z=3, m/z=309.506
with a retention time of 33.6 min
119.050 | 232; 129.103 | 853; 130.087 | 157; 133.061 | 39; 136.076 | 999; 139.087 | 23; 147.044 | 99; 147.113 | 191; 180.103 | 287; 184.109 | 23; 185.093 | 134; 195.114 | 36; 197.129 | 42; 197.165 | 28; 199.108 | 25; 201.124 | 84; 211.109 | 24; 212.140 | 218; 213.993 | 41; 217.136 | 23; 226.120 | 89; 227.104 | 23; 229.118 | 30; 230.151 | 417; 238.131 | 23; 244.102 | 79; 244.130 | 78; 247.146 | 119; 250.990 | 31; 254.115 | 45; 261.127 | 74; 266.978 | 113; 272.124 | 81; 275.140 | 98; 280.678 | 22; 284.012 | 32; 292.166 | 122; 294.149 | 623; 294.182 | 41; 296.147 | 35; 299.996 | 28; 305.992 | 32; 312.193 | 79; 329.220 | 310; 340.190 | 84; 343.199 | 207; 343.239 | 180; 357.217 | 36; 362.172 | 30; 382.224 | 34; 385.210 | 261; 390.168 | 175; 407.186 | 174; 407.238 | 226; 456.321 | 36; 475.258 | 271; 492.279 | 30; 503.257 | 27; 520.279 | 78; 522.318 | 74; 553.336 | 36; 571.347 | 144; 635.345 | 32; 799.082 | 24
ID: YKDLLM[Oxidation]K (almost certain, 99%)
Elemental formula: C42H71N9O12S | Calculated monoisotopic mass: 925.4943 Da | Bond coverage: 5 of 6 | Protein: Rac GTPase-activating protein 1 (RACGAP1, Q9H0H5) | Position in protein: 54-60 | Organism: Homo sapiens | Measured neutral mass: 925.496 Da | Order not shown by the fragments: D3-L4
Annotated peaks: 129.103 is y(1)-H2O+, 130.087 is y(1)-NH3+, 136.076 is imm Y, 147.113 is y(1)+, 230.151 is y(2)-CH4SO+, 275.140 is b(2)-NH3+, 292.166 is b(2)+, 294.149 is y(2)+, 357.217 is internal KDL, 382.224 is y(6)++, 390.168 is b(3)-NH3+, 407.238 is y(3)+, 456.321 is y(4)-CH4SO+, 503.257 is b(4)-NH3+, 520.279 is b(4)+, 571.347 is y(5)-CH4SO+, 635.345 is y(5)+

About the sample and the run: Sample origin: Homo sapiens. Peptides were produced with trypsin as the protease. Fragmentation: HCD.